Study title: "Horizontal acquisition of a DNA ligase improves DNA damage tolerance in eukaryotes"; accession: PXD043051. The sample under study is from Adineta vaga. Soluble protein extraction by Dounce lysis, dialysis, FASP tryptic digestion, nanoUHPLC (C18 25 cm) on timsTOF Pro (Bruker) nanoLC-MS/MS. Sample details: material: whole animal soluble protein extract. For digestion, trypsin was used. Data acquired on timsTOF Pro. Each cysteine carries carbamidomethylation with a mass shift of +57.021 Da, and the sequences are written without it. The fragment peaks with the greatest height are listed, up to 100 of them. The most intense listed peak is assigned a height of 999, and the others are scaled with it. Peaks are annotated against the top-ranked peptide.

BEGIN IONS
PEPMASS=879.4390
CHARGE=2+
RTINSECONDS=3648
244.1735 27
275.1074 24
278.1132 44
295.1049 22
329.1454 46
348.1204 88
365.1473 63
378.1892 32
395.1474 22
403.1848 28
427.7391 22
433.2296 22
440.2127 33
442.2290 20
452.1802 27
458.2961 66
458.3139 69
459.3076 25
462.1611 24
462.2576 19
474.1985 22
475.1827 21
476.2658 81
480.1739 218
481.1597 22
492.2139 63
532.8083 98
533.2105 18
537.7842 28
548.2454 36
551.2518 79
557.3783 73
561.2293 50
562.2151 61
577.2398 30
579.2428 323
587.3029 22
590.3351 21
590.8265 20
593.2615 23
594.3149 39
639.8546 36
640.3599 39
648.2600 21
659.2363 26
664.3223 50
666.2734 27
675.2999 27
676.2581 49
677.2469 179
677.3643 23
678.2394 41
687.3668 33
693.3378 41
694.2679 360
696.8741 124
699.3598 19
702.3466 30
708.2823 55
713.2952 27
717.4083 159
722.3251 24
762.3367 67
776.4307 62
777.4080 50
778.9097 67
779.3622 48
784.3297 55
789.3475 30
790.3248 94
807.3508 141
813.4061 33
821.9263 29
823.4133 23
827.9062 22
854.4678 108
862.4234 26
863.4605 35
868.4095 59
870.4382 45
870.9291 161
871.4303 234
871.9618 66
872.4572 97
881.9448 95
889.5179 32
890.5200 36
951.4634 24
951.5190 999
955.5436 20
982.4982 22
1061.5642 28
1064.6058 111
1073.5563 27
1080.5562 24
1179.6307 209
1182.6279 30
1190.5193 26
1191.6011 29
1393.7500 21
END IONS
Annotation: {"y4": 458.3139, "y5": 557.3783, "y6": 717.4083, "y7": 854.4678, "y7²⁺": 427.7391, "y8": 951.5190, "y8²⁺": 476.2658, "y9": 1064.6058, "y9²⁺": 532.8083, "y10": 1179.6307, "y11²⁺": 639.8546, "y12²⁺": 696.8741, "y14²⁺": 821.9263, "b4": 480.1739, "b5": 579.2428, "b6": 694.2679, "b7": 807.3508, "y14-NH3²⁺": 813.4061, "b3-H2O": 348.1204, "b4-H2O": 462.1611, "b5-H2O": 561.2293, "b5-NH3": 562.2151, "b6-H2O": 676.2581, "b6-NH3": 677.2469, "b7-H2O": 789.3475, "b7-NH3": 790.3248, "a4": 452.1802, "a6": 666.2734, "a7": 779.3622, "precursor-H2O²⁺": 870.4382, "precursor-NH3²⁺": 870.9291, "int(YN)": 278.1132, "int(NVD)": 329.1454, "int(SYN)": 365.1473, "int(PHC)": 395.1474, "int(NVDI)": 442.2290, "int(YNVD)": 492.2139, "int(PHCVAV)": 664.3223, "y11²⁺ 13C": 640.3599, "precursor-NH3²⁺ 13C": 871.4303}
Potential peptides: {"DSYNVDIPHCVAVLR": 0.99}
Mass error: +3.9 ppm | Matched intensity: 69% | Backbone bonds with an ion: 10 of 14 | Neutral mass: 1756.863 Da | Order not fixed by the main ion series: S2-Y3, A12-R15